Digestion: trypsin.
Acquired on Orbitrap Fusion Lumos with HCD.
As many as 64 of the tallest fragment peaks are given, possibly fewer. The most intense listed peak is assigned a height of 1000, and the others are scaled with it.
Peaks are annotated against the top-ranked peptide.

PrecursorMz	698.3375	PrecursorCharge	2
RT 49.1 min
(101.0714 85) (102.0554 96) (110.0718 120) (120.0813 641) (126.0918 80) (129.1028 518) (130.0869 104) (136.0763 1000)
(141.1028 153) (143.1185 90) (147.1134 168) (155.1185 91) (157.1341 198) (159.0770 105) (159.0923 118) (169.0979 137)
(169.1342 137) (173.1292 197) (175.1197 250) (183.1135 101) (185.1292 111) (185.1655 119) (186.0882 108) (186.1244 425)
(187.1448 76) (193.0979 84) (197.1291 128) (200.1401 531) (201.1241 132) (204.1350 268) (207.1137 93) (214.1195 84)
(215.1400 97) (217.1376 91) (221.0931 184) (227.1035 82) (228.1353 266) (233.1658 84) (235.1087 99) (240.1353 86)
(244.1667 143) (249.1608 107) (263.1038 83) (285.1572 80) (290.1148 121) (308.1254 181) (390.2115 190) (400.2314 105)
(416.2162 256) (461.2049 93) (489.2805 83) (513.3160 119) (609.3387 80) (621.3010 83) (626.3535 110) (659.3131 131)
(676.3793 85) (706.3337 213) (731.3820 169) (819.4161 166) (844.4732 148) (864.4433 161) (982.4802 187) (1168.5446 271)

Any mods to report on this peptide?
Yes, the peptide is modified: carbamidomethylation on C8.

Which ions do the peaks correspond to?
175.12 [y1], 706.33 [y6], 819.42 [y7], 982.48 [y8], 1168.54 [y10], 228.14 [b2], 285.16 [b3], 200.14 [a2], 102.06 [Imm-E], 136.08 [Imm-Y]

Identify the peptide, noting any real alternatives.
NLGEYINC(cam)VTGR
P(correct): 99%

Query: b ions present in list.
b2 and b3.

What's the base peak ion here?
The identity of the m/z 136.0763 peak is Imm-Y: the immonium ion of tyrosine.

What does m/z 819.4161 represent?
m/z 819.4161, ion y7, the last 7 residues (INCVTGR), charge 1+.